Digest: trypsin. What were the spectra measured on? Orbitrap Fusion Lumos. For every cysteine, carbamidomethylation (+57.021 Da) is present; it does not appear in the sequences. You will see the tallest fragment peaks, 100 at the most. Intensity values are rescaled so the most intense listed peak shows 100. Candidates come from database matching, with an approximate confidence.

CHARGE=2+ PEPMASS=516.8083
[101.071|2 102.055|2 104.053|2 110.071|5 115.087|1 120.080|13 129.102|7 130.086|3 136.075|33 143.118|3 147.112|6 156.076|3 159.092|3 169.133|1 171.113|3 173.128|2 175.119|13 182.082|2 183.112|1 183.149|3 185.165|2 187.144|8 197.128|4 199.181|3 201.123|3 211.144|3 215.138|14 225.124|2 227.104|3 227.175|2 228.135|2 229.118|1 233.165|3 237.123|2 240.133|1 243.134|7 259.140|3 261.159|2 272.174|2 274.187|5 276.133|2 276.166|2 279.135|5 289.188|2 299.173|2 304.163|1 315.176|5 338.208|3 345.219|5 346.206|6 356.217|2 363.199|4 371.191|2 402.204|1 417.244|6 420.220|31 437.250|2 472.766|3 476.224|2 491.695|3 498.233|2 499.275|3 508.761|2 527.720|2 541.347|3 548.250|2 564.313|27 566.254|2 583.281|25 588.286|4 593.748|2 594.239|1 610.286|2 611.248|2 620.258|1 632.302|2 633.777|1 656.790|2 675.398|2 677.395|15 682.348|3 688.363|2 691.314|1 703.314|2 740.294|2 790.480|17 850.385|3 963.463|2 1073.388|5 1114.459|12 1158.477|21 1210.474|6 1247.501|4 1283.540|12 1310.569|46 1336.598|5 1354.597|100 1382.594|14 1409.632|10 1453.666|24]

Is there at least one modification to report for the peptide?
No, none to report.

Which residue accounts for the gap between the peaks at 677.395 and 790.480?
gap=113.085; residue=leucine or isoleucine (L/I); residue mass=113.084

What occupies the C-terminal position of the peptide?
Arginine, R.

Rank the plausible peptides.
ELLLFLER
Probability correct: 0.99
Alternatives: none in contention

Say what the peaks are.
a1 102.06, F immonium 120.08, y1 175.12, a2 215.14, b2-18 225.12, b2 243.13, y2 304.16, b3-18 338.21, b3 356.22, y3 417.24, y4 564.31, y5 677.40, y6 790.48

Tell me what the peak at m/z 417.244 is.
At m/z 417.244: y3, corresponding to the last 3 residues (LER), charge 1+.

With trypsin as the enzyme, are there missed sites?
The peptide contains none.

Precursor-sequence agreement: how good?
Compared with the calculated m/z (516.8080), the error amounts to +0.5 ppm.

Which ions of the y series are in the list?
y1, y2, y3, y4, y5 and y6.